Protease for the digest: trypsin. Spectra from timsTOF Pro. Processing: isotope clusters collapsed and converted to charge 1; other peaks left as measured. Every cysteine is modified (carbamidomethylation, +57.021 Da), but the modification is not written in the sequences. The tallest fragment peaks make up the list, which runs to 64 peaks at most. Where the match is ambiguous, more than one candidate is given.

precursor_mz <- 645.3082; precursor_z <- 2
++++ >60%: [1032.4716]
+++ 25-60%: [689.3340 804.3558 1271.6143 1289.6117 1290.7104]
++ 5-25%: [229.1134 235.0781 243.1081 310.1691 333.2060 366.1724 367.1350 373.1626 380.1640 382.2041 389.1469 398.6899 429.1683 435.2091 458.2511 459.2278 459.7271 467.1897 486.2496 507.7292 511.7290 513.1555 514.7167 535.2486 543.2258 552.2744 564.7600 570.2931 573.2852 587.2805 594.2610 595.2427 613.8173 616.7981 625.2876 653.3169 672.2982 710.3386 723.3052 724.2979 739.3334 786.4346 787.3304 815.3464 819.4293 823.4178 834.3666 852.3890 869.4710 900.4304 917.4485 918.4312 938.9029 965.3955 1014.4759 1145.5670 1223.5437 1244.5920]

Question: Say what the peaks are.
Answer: 1032.4716: y8, 1289.6117: p, 804.3558: y6, 689.3340: y5, 573.2852: y9^2, 552.2744: y4, 787.3304: y6-NH3, 459.2278: y7^2, 535.2486: y4-NH3, 367.1350: internal-DHN, 672.2982: y5-NH3, 616.7981: y10^2, 564.7600: y9-NH3^2, 1145.5670: y9, 900.4304: y7-NH3, 380.1640: internal-HNQ, 507.7292: y8-H2O^2, 917.4485: y7, 1014.4759: y8-H2O, 486.2496: b5, 852.3890: b8, 834.3666: b8-H2O

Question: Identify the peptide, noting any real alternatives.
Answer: GSLDIDHNQYK (0.99)

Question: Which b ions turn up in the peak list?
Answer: b5 and b8.

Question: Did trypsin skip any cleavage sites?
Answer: Zero.

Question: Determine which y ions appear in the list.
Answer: y4, y5, y6, y7, y8, y9 and y10.

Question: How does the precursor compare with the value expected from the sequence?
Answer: The m/z should be 645.3097 in theory, so the error is -2.3 ppm.